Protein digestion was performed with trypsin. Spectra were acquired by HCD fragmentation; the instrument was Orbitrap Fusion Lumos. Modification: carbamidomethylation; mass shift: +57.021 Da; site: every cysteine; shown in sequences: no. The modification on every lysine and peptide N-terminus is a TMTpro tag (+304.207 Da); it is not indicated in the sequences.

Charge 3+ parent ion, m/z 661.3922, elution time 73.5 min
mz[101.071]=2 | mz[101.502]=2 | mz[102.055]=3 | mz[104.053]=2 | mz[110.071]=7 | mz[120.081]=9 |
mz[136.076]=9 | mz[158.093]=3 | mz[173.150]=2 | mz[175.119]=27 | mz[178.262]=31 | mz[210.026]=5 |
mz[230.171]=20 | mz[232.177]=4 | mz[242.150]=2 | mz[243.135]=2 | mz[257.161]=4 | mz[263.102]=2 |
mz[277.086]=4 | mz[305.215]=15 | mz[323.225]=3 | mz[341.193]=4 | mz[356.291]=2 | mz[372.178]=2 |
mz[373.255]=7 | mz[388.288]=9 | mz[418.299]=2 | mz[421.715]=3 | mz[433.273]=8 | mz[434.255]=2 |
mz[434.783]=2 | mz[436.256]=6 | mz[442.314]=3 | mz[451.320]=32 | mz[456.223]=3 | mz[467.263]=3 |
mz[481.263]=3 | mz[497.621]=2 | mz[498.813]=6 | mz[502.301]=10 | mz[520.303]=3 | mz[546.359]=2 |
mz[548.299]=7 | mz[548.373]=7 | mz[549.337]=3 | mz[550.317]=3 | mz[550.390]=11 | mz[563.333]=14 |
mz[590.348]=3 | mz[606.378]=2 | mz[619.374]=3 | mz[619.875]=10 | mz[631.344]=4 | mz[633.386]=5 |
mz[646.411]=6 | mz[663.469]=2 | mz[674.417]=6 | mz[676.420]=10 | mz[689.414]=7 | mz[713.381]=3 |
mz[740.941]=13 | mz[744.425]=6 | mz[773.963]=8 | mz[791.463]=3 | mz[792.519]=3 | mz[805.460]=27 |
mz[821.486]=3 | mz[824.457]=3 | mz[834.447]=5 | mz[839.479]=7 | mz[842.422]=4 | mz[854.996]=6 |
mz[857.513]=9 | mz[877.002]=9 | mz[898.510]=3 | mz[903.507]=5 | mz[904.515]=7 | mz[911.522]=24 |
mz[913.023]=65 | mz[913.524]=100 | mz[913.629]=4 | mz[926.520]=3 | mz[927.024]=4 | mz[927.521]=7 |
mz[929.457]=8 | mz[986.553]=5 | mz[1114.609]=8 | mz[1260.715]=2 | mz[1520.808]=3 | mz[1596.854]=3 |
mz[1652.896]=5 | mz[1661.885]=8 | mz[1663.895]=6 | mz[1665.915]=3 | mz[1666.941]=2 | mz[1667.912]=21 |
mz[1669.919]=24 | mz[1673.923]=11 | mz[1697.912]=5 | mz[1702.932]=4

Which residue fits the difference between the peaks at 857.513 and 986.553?
Peak-to-peak difference 129.040; matches glutamate (E), residue mass 129.043.

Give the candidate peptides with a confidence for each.
  MKQEILEEVVR 0.99

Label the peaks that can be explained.
* 101.071 = Q immonium
* 102.055 = E immonium
* 104.053 = M immonium
* 158.093 = y1-NH3
* 175.119 = y1
* 257.161 = y2-NH3
* 305.215 = intact tag
* 372.178 = internal LEE
* 373.255 = y3
* 434.783 = b2 2+
* 436.256 = b1
* 498.813 = b3 2+
* 502.301 = y4
* 563.333 = b4 2+
* 619.875 = b5 2+
* 631.344 = y5
* 676.420 = b6 2+
* 740.941 = b7 2+
* 744.425 = y6
* 773.963 = y10 2+
* 805.460 = b8 2+
* 854.996 = b9 2+
* 857.513 = y7
* 986.553 = y8
* 1114.609 = y9

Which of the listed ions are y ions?
y1, y3, y4, y5, y6, y7, y8, y9 and y10.

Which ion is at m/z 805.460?
The signal at m/z 805.460 corresponds to b8 2+, namely the first 8 residues (MKQEILEE), charge 2+.